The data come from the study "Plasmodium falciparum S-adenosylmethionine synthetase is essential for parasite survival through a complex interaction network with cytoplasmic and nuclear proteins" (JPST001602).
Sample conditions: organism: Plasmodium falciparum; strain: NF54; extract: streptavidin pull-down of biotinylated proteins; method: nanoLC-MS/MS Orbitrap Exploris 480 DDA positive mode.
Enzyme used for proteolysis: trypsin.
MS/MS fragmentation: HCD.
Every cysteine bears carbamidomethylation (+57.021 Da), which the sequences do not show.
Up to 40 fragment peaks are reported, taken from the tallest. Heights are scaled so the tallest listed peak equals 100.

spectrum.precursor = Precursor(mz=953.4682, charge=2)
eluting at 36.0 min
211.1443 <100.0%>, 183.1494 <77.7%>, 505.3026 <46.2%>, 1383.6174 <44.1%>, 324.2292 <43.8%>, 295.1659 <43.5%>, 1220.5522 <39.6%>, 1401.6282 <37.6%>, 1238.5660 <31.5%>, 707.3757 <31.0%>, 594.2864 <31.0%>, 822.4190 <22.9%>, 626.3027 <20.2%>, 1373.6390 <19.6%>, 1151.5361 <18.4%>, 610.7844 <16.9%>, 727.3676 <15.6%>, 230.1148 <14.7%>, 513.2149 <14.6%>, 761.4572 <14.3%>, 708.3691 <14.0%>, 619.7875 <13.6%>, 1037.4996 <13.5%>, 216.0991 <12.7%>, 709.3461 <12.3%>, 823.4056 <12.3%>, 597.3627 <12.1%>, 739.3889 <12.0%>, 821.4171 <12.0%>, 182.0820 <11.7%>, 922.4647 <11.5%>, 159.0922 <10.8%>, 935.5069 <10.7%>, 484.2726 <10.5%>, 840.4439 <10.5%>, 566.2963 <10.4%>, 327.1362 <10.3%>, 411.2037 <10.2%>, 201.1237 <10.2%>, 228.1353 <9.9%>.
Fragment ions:
  182.0820 y1
  295.1659 y2
  505.3026 y4
  594.2864 b5
  707.3757 b6
  821.4171 b7
  922.4647 b8
  1037.4996 b9
  1151.5361 b10
  1238.5660 b11
  619.7875 b11^2
  1401.6282 b12
  1220.5522 b11-H2O
  610.7844 b11-H2O^2
  1383.6174 b12-H2O
  201.1237 a2
  566.2963 a5
  1373.6390 a12
  183.1494 int PL-CO
  211.1443 int PL
  216.0991 int NT
  228.1353 int IN
  324.2292 int PLL
Rank 1: DIVEHINTDNSYPLLY (firm)
Mods: none; Theoretical neutral mass: 1904.9156 Da; Precursor mass error: +3.3 ppm; Matched intensity: 75%; Measured neutral mass: 1904.922 Da; Order taken from the database: D1-H5, P13-L14